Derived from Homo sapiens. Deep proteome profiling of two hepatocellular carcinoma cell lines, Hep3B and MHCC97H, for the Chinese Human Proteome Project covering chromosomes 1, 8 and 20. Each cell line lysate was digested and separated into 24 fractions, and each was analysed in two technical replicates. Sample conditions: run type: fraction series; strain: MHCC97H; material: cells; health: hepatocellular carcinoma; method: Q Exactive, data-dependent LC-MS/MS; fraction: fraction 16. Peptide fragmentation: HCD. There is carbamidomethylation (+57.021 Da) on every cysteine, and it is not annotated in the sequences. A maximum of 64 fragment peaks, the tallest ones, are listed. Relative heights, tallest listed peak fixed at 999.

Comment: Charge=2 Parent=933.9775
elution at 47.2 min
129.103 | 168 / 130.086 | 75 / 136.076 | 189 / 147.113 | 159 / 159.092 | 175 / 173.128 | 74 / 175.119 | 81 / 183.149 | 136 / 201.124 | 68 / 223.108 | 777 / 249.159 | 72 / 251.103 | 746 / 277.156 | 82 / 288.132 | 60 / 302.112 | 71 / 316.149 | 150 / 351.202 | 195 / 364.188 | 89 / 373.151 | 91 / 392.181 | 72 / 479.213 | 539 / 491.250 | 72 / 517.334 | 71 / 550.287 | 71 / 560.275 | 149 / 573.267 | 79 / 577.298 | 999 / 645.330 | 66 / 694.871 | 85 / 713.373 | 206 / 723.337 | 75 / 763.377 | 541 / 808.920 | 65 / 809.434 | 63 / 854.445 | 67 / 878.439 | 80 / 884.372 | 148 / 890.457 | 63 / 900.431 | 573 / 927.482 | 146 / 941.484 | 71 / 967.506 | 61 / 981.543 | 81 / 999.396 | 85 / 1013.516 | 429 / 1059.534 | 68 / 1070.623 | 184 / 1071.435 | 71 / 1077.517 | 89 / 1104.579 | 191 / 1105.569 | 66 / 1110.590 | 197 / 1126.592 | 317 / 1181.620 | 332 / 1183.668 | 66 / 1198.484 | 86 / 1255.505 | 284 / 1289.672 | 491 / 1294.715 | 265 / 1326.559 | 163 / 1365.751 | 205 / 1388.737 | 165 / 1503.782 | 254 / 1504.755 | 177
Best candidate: SYLDVYLIHWPQ[Deamidated]GFK
Chance of being right: 99%
Runners-up: none
Calculated mass: 1865.9352 Da; Bond coverage: 12 of 14; Precursor neutral mass: 1865.940 Da
Labelled peaks: y(1) +K at 147.113; y(3) +GF at 351.202; y(5) +PQ[Deamidated] at 577.298; y(6) +W at 763.377; y(7) +H at 900.431; y(8) +I at 1013.516; y(9) +L at 1126.592; y(10) +Y at 1289.672; y(10)^2+ at 645.330; y(11) +V at 1388.737; y(11)^2+ at 694.871; y(12) +D at 1503.782; y(13)^2+ +L at 808.920; y(14)^2+ +Y at 890.457; b(2) +SY at 251.103; b(3) +L at 364.188; b(4) +D at 479.213; b(7) +VYL at 854.445; b(8) +I at 967.506; b(9) +H at 1104.579; y(1)-H2O at 129.103; y(1)-NH3 at 130.086; y(2)-NH3 at 277.156; b(5)-H2O at 560.275; b(6)-H2O at 723.337; a(2) at 223.108; internal-YLD at 392.181; internal-YLDV at 491.250; imm. Y at 136.076; imm. W at 159.092